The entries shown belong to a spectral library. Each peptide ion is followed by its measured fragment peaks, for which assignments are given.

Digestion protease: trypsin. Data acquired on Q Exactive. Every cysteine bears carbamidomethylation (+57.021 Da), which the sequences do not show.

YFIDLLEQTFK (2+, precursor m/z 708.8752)
• 101.071 — 2.9 Q immonium
• 102.055 — 1.9 E immonium
• 120.081 — 52.9 F immonium
• 129.102 — 9.9 y1-H2O
• 130.086 — 4.6 y1-NH3
• 136.076 — 95.3 Y immonium
• 147.113 — 12.7 y1
• 169.097 — 1.7
• 171.112 — 1.5
• 175.119 — 1.5
• 181.299 — 1.5
• 183.113 — 2.1
• 199.180 — 7.9 int LL-CO
• 201.123 — 5.6 int ID-CO
• 212.102 — 2.0
• 215.139 — 1.6 int LE-CO
• 227.175 — 2.9 int LL
• 229.118 — 12.3 int ID
• 233.165 — 6.3
• 238.122 — 1.6
• 240.098 — 2.2 int EQ-H2O
• 243.134 — 5.7 int LE
• 258.109 — 1.5 int EQ
• 277.155 — 1.6 y2-NH3
• 283.144 — 100.0 a2
• 294.182 — 8.4 y2
• 310.213 — 1.9
• 311.139 — 35.1 b2
• 340.187 — 1.8
• 341.146 — 5.9
• 342.202 — 14.2 int IDL
• 343.233 — 1.8
• 351.207 — 5.3
• 367.231 — 1.5
• 371.193 — 3.1 int LEQ
• 374.172 — 1.7
• 376.186 — 7.5 int FID
• 379.202 — 1.7
• 392.183 — 4.9
• 395.229 — 12.9 y3
• 439.255 — 1.6
• 454.232 — 2.0
• 471.245 — 7.5 int DLLE
• 505.274 — 6.0 y4-H2O
• 506.262 — 7.6 y4-NH3
• 523.288 — 11.3 y4
• 539.249 — 4.6 b4
• 573.336 — 26.6
• 634.319 — 5.0 b5-H2O
• 652.330 — 27.0 b5
• 751.513 — 2.4
• 765.413 — 25.1 b6
• 795.428 — 2.3
• 804.470 — 2.6
• 822.545 — 1.9
• 878.494 — 24.3 y7
• 890.517 — 1.8
• 923.437 — 5.6
• 976.502 — 1.9 y8-NH3
• 993.524 — 46.4 y8
• 1005.818 — 2.0
• 1088.600 — 2.9 y9-H2O
• 1106.607 — 40.6 y9
• 1253.673 — 2.5 y10
Confidence: 99%

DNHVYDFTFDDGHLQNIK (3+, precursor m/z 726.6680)
• 209.140 — 12.9 int HV-CO
• 221.129 — 10.7 int FT-CO
• 235.108 — 6.8 int DF-CO
• 235.144 — 5.7
• 237.135 — 13.1 int HV
• 249.123 — 5.8 int FT
• 251.103 — 6.4 int YD-CO
• 255.145 — 29.4
• 260.197 — 7.3 y2
• 263.103 — 7.5 int DF
• 279.098 — 14.7 int YD
• 308.124 — 11.3
• 339.141 — 6.1 a3
• 349.126 — 37.8 b3-H2O
• 350.109 — 28.8 b3-NH3
• 356.193 — 8.9 int LQN
• 364.150 — 7.1 int DFT
• 367.136 — 100.0 b3
• 374.240 — 13.5 y3
• 378.164 — 6.1 int VYD
• 421.182 — 6.1
• 425.142 — 5.4 int DDGH
• 438.210 — 9.4 a4
• 449.177 — 13.0 b4-NH3
• 466.205 — 46.5 b4
• 484.289 — 8.2 y4-H2O
• 485.271 — 15.0 y4-NH3
• 502.299 — 19.4 y4
• 503.210 — 8.0
• 515.225 — 6.2 int HVYD
• 615.383 — 39.3 y5
• 629.268 — 16.2 b5
• 663.353 — 6.6
• 665.301 — 7.6
• 666.286 — 10.9
• 685.293 — 5.8
• 744.295 — 36.1 b6
• 752.441 — 22.4 y6
• 780.327 — 9.1
• 809.463 — 41.5 y7
• 813.354 — 7.6
• 846.352 — 5.4
• 874.339 — 6.1 b7-NH3
• 891.362 — 16.7 b7
• 893.416 — 7.3
• 924.491 — 42.3 y8
• 927.396 — 10.7
• 974.401 — 19.7 b8-H2O
• 992.413 — 6.9 b8
• 1022.492 — 7.8 y9-NH3
• 1039.518 — 56.3 y9
• 1041.504 — 7.3
• 1070.416 — 8.9
• 1098.418 — 6.9
• 1175.500 — 6.0
• 1186.586 — 54.8 y10
• 1287.630 — 31.2 y11
• 1339.554 — 7.7
• 1426.562 — 9.0 b12
• 1434.698 — 12.8 y12
• 1453.599 — 10.2
• 1535.618 — 8.8
• 1549.722 — 9.4 y13
• 1712.790 — 12.1 y14
Confidence: 99%